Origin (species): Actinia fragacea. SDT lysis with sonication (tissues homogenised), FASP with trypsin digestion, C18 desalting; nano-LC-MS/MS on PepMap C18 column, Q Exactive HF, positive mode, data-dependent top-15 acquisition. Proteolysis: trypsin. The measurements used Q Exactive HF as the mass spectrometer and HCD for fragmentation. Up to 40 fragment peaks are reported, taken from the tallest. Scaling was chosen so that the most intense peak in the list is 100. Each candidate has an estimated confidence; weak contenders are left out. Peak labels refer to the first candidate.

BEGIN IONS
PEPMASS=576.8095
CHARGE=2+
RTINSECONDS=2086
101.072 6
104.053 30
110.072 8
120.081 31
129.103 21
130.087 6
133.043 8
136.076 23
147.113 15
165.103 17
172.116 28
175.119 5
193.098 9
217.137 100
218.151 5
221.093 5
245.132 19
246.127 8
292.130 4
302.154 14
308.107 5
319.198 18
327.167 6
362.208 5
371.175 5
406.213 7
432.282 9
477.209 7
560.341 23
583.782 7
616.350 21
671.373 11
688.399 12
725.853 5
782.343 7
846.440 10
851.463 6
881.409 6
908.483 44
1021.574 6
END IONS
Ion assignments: 101.072 is immonium Q, 104.053 is immonium M, 129.103 is y1-H2O, 130.087 is y1-NH3, 136.076 is immonium Y, 147.113 is y1, 193.098 is int GY-CO, 217.137 is a2, 218.151 is y2, 221.093 is int GY, 245.132 is b2, 292.130 is int YQ, 302.154 is b3, 319.198 is y3, 432.282 is y4, 560.341 is y6, 671.373 is y7-NH3, 688.399 is y7, 851.463 is y8, 908.483 is y9, 1021.574 is y10
Proposed sequence: MLGYQGAITAK
How sure: 99%
Molecular formula: C51H85N13O15S
Calculated mass: 1151.6009 Da
Share of listed intensity explained: 66%
Bonds covered: 9 of 10
Measured neutral mass: 1151.604 Da